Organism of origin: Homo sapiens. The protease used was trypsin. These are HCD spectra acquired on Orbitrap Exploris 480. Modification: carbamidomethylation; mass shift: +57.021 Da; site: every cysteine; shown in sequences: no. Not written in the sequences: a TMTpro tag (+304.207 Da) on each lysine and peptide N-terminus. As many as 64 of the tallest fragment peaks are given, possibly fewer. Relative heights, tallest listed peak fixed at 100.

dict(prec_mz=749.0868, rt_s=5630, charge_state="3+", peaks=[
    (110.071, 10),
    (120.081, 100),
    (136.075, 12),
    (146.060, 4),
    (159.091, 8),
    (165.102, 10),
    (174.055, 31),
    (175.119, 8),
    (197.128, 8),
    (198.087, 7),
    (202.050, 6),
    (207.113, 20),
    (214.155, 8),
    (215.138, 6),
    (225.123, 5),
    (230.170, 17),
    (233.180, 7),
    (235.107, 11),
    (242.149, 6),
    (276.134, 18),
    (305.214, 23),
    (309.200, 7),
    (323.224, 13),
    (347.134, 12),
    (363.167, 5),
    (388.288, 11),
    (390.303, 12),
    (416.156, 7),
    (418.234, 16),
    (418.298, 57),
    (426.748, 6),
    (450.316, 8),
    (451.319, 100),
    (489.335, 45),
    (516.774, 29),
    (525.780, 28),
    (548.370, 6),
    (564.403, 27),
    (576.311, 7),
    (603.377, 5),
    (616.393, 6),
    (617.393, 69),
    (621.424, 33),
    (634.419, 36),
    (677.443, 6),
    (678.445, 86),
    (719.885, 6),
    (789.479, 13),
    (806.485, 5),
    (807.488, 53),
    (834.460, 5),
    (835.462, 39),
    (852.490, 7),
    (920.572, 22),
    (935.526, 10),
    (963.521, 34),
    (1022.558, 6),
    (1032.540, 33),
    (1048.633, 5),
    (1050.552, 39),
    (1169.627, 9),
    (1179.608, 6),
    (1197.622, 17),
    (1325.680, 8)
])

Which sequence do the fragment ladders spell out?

From precursor m/z 749.0868 and charge 3+, the neutral mass comes to 2244.239 Da.

Starting from water plus a proton (19.018), the y series reads from the C-terminus:
y1 451.319: +432.301 = K(+304.21)
y2 564.403: +113.084 = L/I
y3 621.424: +57.021 = G
y4 678.445: +57.021 = G
y5 807.488: +129.043 = E
y6 920.572: +113.084 = L/I
y7 1048.633: +128.061 = Q
From the last y ion to the intact peptide (MH+): 1196.61 = a stretch that the mass alone does not identify

b series | from N-terminus | start H+ (1.007):
b1 418.298: +417.291 = L/I with the terminal +304.21
b2 489.335: +71.037 = A
b3 617.393: +128.058 = Q
b ion 835.462: +218.069 = a gap, perhaps A + M(+15.99), or M + S
b ion 963.521: +128.059 = Q
b ion 1050.552: +87.031 = S
b ion 1197.622: +147.070 = F
b ion 1325.680: +128.058 = Q

Result: LAQ[gap 218.069]QSFQLEGGLK, incomplete where a mass is shown. I and L are not distinguished.

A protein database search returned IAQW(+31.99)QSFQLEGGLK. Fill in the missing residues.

W(+31.99) weighs 218.069, for the gap of 218.069.
Peptide mass: 2244.240 Da (calculated).

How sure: probable
Peak annotations: 451.319 -> y1 | 564.403 -> y2 | 621.424 -> y3 | 678.445 -> y4 | 807.488 -> y5 | 920.572 -> y6 | 1048.633 -> y7 | 418.298 -> b1 | 489.335 -> b2 | 617.393 -> b3 | 835.462 -> b4 | 963.521 -> b5 | 1050.552 -> b6 | 1197.622 -> b7 | 1325.680 -> b8 | 789.479 -> y5-H2O | 1032.540 -> b6-H2O | 1179.608 -> b7-H2O | 390.303 -> a1 | 935.526 -> a5 | 1022.558 -> a6 | 1169.627 -> a7 | 207.113 -> internal SF-CO | 214.155 -> internal QL-CO | 235.107 -> internal SF | 242.149 -> internal QL | 276.134 -> internal FQ | 347.134 -> internal QW(+31.99) | 363.167 -> internal QSF | 120.081 -> imm(F) | 159.091 -> imm(W) | 305.214 -> tag ion